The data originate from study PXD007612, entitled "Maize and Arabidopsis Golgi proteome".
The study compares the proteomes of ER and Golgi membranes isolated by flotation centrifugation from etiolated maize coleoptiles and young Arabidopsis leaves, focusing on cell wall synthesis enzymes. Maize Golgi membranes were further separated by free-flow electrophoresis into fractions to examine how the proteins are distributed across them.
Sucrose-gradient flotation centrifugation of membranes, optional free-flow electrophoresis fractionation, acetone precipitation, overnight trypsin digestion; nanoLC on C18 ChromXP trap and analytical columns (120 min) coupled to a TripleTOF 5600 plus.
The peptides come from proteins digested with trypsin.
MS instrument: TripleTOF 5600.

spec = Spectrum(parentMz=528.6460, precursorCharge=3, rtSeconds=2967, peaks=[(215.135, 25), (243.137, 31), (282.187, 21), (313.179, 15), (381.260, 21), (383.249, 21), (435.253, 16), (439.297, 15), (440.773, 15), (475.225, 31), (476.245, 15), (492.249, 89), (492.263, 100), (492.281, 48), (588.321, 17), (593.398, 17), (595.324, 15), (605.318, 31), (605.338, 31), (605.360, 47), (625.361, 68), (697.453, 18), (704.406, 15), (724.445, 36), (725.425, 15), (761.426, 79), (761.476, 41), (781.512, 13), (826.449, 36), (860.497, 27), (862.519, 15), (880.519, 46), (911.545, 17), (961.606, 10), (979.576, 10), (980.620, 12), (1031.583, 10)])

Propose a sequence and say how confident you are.
IETPIAVVGVIGPYR
Match probability: 99%

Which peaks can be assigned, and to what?
492.263 -> y4+ | 605.338 -> y5+ +I | 704.406 -> y6+ +V | 761.426 -> y7+ +G | 860.497 -> y8+ +V | 243.137 -> b2+ +IE | 625.361 -> b6+ | 724.445 -> b7+ +V | 880.519 -> b9+ +VG | 979.576 -> b10+ +V | 475.225 -> y4-NH3+ | 588.321 -> y5-NH3+ | 862.519 -> b9-H2O+ | 961.606 -> b10-H2O+ | 215.135 -> a2+ | 282.187 -> internal PIA

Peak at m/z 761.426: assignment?
At m/z 761.426: y7+, corresponding to the last 7 residues (GVIGPYR), charge 1+.

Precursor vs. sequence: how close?
Theoretical m/z 528.6434; mass error +5.0 ppm.

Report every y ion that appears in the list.
y4, y5, y6, y7 and y8.

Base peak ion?
The identity of the m/z 492.263 peak is y4+: the last 4 residues (GPYR), charge 1+.